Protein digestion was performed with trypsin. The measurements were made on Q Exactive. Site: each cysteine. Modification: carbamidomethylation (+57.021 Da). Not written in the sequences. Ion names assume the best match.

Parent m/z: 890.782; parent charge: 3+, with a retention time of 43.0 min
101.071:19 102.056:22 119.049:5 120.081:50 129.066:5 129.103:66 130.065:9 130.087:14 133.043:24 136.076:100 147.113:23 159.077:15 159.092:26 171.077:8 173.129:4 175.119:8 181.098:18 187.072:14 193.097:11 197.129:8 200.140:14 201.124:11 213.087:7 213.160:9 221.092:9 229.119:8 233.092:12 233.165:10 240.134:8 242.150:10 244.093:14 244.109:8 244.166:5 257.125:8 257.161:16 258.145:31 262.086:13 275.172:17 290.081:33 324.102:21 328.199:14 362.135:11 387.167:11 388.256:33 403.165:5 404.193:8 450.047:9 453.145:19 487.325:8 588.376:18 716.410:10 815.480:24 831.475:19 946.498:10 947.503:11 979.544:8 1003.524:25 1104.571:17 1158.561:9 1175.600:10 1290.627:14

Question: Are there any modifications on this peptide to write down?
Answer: Yes, specifically deamidation on N16.

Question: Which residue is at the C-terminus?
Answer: It is lysine (K).

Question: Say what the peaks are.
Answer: 147.113 [y(1) +K] | 275.172 [y(2) +Q] | 388.256 [y(3) +L] | 487.325 [y(4) +V] | 244.166 [y(4)++] | 588.376 [y(5) +T] | 831.475 [y(7) +GW] | 946.498 [y(8) +N[Deamidated]] | 1003.524 [y(9) +G] | 1104.571 [y(10) +T] | 1175.600 [y(11) +A] | 1290.627 [y(12) +D] | 200.140 [b(2) +AK] | 328.199 [b(3) +Q] | 716.410 [b(6) +QFL] | 815.480 [b(7) +V] | 129.103 [y(1)-H2O] | 130.087 [y(1)-NH3] | 257.161 [y(2)-H2O] | 258.145 [y(2)-NH3] | 159.077 [internal TG] | 173.129 [internal TV-CO] | 187.072 [internal DA] | 201.124 [internal TV] | 213.160 [internal LV] | 229.119 [internal ID] | 242.150 [internal LQ] | 244.109 [internal GW] | 257.125 [internal QQ] | 262.086 [internal CE-CO] | 290.081 [internal CE] | 324.102 [internal YC] | 403.165 [internal CEI] | 404.193 [internal QQF] | 453.145 [internal YCE] | 101.071 [imm(Q)] | 102.056 [imm(E)] | 120.081 [imm(F)] | 133.043 [imm(C(cam))] | 136.076 [imm(Y)] | 159.092 [imm(W)] | 947.503 [y(8) M+1]

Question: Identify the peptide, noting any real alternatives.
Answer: AKQQFLVYCEIDATGN[Deamidated]GWTVLQK (secure)

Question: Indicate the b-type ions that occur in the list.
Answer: b2, b3, b6 and b7.

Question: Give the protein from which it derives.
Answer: Fibrinogen gamma chain (FGG, F6W2Y1), residues 207 to 229.

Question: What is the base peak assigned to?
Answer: m/z 136.076 = imm(Y); the immonium ion of tyrosine.

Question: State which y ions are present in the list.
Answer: y1, y2, y3, y4, y5, y7, y8, y9, y10, y11 and y12.